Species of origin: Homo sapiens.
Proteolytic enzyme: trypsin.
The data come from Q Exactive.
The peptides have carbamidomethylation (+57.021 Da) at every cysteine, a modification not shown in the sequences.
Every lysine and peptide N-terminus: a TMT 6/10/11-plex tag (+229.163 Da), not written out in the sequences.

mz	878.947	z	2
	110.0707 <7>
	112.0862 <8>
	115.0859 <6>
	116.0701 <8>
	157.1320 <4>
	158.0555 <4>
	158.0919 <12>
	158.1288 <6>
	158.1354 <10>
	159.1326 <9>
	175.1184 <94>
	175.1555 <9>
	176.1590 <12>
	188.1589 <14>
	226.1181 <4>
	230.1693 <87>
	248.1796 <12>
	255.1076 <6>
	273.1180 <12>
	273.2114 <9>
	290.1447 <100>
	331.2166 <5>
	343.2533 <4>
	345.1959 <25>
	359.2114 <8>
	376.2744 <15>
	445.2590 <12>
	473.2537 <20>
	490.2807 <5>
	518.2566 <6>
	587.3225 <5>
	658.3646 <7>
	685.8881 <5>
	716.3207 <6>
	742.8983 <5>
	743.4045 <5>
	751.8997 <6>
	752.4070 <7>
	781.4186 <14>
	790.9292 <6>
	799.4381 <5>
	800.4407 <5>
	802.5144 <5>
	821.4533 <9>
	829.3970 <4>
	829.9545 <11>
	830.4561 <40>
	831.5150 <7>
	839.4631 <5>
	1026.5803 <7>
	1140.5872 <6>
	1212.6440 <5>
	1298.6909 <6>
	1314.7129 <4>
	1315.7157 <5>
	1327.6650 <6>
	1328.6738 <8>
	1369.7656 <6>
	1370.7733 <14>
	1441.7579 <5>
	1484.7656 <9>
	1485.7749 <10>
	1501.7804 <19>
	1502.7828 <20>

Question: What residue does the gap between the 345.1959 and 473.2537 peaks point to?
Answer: Delta = 128.0578; match: glutamine (Q) (residue mass 128.0586).

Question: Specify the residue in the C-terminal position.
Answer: Arginine, written R.

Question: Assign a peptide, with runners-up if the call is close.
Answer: DQKLS[Phospho]ELDDR
Conf.: secure, 99%

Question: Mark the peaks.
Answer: 290.14: y2 | 175.12: y1 | 230.17: intact tag | 345.20: b1 | 473.25: b2 | 158.09: y1-NH3 | 273.12: y2-NH3 | 445.26: a2 | 829.95: parent-H3PO4^2 | 112.09: immonium R-NH3 | 1369.77: b8-H3PO4 | 518.26: y4 | 716.32: y6-H3PO4 | 1315.72: y9-H3PO4 iso1 | 743.40: b9-H3PO4^2 iso1 | 802.51: a3 | 742.90: b9-H3PO4^2 | 1314.71: y9-H3PO4 | 829.40: y7-H3PO4

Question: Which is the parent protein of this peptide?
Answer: Vesicle-associated membrane protein 1 (VAMP1, P23763), residues 59 to 68 (shared; other genes: 2).

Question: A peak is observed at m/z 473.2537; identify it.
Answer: m/z 473.2537 corresponds to b2, i.e. the first 2 residues (DQ), charge 1+.

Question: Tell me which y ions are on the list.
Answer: y1, y2 and y4.

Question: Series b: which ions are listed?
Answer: b1 and b2.